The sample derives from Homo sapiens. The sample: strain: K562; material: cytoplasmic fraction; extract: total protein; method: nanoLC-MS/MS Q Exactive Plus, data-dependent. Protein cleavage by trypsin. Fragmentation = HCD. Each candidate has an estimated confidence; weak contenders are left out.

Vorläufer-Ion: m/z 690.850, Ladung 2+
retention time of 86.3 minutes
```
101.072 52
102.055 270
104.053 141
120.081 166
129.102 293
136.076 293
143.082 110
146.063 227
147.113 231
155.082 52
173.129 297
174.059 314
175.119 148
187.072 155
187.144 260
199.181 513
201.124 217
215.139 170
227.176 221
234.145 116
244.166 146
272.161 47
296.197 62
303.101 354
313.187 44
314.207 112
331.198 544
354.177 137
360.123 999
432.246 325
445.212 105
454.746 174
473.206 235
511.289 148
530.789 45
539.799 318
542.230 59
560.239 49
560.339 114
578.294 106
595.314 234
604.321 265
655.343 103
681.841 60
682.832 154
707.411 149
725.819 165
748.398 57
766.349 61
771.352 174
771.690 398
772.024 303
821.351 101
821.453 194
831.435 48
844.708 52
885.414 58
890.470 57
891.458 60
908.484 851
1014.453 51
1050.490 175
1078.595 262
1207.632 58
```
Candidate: [Acetyl]-MEGISNFKTPSK
Conf.: 90%
Close rivals: none
Modified residues: acetylation on the N-terminus; Theoretical neutral mass: 1379.6755 Da; Matched intensity: 67%; Bonds covered: 11 of 11; Protein: Lymphokine-activated killer T-cell-originated protein kinase (PBK, Q96KB5); Measured neutral mass: 1379.685 Da; Stretches of unproven order: none
Marked peaks: Imm-E (102.06) | Imm-M (104.05) | Imm-F (120.08) | y1-H2O (129.10) | a1 (146.06) | y1 (147.11) | IS-CO internal (173.13) | b1 (174.06) | EG internal (187.07) | IS internal (201.12) | y2 (234.15) | b2 (303.10) | y3-H2O (313.19) | y3 (331.20) | b3 (360.12) | y4 (432.25) | a4 (445.21) | y8++ (454.75) | b4 (473.21) | y9++ (511.29) | y10-H2O++ (530.79) | y10++ (539.80) | b5-H2O (542.23) | b5 (560.24) | y5 (560.34) | y11-H2O++ (595.31) | y11++ (604.32) | p-H2O++ (681.84) | y6 (707.41) | b7 (821.35) | y7 (821.45) | y8-H2O (890.47) | y8-NH3 (891.46) | y8 (908.48) | b9 (1050.49) | y10 (1078.60) | y11 (1207.63)